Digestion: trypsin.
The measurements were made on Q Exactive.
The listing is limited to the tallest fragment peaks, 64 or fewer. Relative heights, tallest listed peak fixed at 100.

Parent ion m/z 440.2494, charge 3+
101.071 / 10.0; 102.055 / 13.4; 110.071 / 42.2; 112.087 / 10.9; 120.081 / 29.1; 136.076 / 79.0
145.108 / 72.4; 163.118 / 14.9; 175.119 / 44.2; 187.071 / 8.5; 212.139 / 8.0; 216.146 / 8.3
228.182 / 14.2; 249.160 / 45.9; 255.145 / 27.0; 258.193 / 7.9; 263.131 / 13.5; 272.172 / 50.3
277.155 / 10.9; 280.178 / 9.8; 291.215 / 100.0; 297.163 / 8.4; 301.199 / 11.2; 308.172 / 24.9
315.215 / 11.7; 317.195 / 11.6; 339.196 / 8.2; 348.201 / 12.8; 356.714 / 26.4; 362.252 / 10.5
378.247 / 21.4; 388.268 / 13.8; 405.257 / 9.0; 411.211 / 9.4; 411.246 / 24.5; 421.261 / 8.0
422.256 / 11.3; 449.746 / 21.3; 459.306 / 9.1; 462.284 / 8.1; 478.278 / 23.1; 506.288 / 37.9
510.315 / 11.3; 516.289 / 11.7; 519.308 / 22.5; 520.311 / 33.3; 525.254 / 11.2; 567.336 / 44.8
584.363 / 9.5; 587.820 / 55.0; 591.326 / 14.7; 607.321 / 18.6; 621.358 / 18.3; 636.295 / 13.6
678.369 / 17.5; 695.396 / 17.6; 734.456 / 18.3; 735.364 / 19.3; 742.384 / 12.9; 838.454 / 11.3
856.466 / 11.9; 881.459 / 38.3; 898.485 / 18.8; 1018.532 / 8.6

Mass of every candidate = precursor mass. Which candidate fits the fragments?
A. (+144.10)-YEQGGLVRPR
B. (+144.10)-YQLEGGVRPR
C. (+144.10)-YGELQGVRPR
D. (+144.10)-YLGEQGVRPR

(+144.10)-YLGEQGVRPR, option D. The counts of b and y ions that match are 4 for A, 6 for B, 7 for C and 11 for D.

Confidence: 99%
Explained peaks: Q immonium = 101.071; E immonium = 102.055; R-NH3 immonium = 112.087; Y immonium = 136.076; whole tag = 145.108; y(1) = 175.119; y(2)-NH3 = 255.145; y(2) = 272.172; a(1) = 280.178; b(1) = 308.172; y(6)-NH3++ = 348.201; y(6)++ = 356.714; y(3)-NH3 = 411.246; b(2) = 421.261; y(8)++ = 449.746; b(3) = 478.278; y(9)++ = 506.288; y(4)-NH3 = 510.315; y(5)-NH3 = 567.336; y(5) = 584.363; b(4) = 607.321; y(6)-NH3 = 695.396; y(8)-NH3 = 881.459; y(8) = 898.485